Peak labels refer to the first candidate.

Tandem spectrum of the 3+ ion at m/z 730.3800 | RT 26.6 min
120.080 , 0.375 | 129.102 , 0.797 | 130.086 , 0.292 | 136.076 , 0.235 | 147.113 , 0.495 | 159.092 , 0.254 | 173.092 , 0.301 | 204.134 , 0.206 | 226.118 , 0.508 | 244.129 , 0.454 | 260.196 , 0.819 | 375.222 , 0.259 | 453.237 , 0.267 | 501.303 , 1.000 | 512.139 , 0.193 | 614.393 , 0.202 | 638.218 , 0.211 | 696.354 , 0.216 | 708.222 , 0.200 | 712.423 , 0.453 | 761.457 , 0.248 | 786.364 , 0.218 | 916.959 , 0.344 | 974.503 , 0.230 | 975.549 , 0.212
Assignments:
120.08 imm. F
129.10 y1-H2O
130.09 y1-NH3
147.11 y1
159.09 imm. W
204.13 y2
226.12 b2-H2O
244.13 b2
501.30 y5
614.39 y6
761.46 y7
786.36 b7
916.96 y16²⁺
975.55 y9
Candidate: DKINDAEWNKDVFLPTVGK
ID confidence: very strong, 99%
Modifications: none
Calculated monoisotopic mass: 2188.1164 Da
Share of listed intensity explained: 62%
Cleavages seen: 9 of 18
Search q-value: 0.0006

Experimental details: The sample: material: biological traces on historical clothing; extract: SDS-PAGE single band, trypsin digest. Proteolysis: trypsin. Spectra from Orbitrap Astral.